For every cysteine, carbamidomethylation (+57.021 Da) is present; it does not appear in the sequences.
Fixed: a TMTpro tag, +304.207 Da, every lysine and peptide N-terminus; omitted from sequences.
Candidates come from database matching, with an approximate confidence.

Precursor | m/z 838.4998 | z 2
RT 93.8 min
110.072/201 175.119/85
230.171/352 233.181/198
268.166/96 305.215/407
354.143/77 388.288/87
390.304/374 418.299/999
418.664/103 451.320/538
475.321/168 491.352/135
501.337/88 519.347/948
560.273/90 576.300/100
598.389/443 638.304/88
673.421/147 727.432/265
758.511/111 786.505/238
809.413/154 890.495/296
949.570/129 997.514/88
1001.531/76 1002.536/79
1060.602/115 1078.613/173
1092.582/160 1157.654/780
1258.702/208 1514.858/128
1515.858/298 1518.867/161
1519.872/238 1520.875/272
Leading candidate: LTPGLYEFK (0.99)
PTMs: only the fixed ones
Formula: C68[13C]14H128N12[15N]4O20
Monoisotopic mass: 1674.9842 Da
Explained intensity: 68%
Bonds covered: 8 of 8
Protein: Dyslexia-associated protein KIAA0319-like protein (KIAA0319L, Q8IZA0)
Species: Homo sapiens
Precursor neutral mass: 1674.985 Da
Order taken from the database: none
Fragment assignments:
  418.30 b1
  519.35 b2
  1157.65 y7
  451.32 y1
  598.39 y2
  305.22 tag ion
  390.30 a1
  890.50 y4
  727.43 y3
  786.51 b5
  1258.70 y8
  1078.61 b7
  673.42 b4
  491.35 a2
  949.57 b6
  1060.60 y6
  758.51 a5
  268.17 internal PGL
  560.27 internal PGLYE
  501.34 b2-H2O

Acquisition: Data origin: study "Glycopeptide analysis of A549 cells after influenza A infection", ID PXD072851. Sample conditions: organism: Homo sapiens; influenza A virus; strain: A549; material: cells; fraction: F13. The digestion used trypsin. Fragmentation: HCD.